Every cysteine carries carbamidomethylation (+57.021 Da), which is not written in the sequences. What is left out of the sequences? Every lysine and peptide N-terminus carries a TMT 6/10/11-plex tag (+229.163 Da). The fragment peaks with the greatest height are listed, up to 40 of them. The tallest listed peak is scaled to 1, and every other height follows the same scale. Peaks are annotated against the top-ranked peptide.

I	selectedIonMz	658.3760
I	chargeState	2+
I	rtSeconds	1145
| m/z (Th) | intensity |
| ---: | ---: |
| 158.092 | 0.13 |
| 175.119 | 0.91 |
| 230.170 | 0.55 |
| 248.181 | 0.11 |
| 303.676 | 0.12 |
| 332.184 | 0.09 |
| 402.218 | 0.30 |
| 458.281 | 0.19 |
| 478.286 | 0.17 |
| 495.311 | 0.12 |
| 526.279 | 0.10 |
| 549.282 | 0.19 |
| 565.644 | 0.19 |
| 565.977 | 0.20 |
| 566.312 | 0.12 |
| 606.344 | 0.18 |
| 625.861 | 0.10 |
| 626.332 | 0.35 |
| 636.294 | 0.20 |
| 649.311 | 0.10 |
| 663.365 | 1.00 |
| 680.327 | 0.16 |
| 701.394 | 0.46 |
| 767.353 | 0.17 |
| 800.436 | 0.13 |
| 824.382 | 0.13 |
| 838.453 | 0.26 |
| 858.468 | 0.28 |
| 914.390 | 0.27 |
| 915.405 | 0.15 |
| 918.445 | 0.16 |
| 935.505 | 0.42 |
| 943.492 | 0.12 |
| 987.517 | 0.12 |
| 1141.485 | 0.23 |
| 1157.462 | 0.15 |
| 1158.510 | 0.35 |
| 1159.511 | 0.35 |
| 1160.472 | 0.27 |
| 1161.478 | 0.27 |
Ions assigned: 175.119 y1, 858.468 y8, 987.517 y9, 458.281 b2, 800.436 b6, 158.092 y1-NH3, 230.170 intact tag
Rank 1: VEPASSIVER 90%
Error: +2.1 ppm
Observed mass: 1314.737 Da

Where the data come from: The sample was sourced from Arabidopsis thaliana. Sample conditions: material: seedling. Peptides were produced with trypsin as the protease. Fragmentation by HCD; spectra measured on Q Exactive.